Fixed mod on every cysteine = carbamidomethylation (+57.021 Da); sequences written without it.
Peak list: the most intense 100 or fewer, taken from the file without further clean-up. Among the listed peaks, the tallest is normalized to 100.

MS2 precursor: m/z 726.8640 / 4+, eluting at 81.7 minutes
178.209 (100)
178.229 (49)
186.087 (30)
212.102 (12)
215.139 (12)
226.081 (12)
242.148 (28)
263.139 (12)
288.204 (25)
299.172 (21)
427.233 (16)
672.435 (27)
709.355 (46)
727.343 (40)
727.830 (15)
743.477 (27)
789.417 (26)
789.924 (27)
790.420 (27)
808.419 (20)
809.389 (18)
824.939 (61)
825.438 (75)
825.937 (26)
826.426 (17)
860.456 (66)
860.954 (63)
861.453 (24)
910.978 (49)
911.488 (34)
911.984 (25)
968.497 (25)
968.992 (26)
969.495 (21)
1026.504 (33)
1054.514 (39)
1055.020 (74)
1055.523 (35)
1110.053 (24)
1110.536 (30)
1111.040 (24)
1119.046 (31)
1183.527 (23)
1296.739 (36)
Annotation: y2+ +LR (288.204); y5+ +YEE (709.355); y6+ +V (808.419); y11++ (789.417); y12++ +A (824.939); y13++ +A (860.456); y14++ +T (910.978); y15++ +D (968.497); y17++ +GD (1054.514); b2+ +LQ (242.148); b3+ +G (299.172); b4+ +Q (427.233); y18-NH3++ (1110.053); int QG (186.087); int VY (263.139); y11++ M+1 (789.924); y11++ M+2 (790.420); y12++ M+1 (825.438); y12++ M+2 (825.937); y13++ M+1 (860.954); y13++ M+2 (861.453); y14++ M+1 (911.488); y14++ M+2 (911.984); y15++ M+1 (968.992); y15++ M+2 (969.495); y17++ M+1 (1055.020); y17++ M+2 (1055.523)
Hits:
1. LQGQLEQGDDTAAERLEK[GG]VYEELR (confident)
Formula: C122H198N36O46 | Theoretical neutral mass: 2903.4261 Da | Precursor error: +0.3 ppm | Matched intensity: 65% | Backbone bonds with an ion: 12 of 23 | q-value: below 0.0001 | Protein: ATP-binding cassette sub-family F member 1 (ABCF1, Q8NE71)

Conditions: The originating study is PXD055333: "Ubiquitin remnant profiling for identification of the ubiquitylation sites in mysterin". Source organism: Homo sapiens. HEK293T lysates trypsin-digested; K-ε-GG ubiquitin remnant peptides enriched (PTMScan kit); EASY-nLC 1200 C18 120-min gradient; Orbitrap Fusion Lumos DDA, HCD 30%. Sample details: strain: HEK293T; material: cells; genotype: mysterin RING finger and RZ finger mutant (H4014N/H4509A) overexpression; extract: K-ε-GG ubiquitin remnant peptide enrichment. Protease used: trypsin. Instrument = Orbitrap Fusion Lumos; fragmentation = HCD.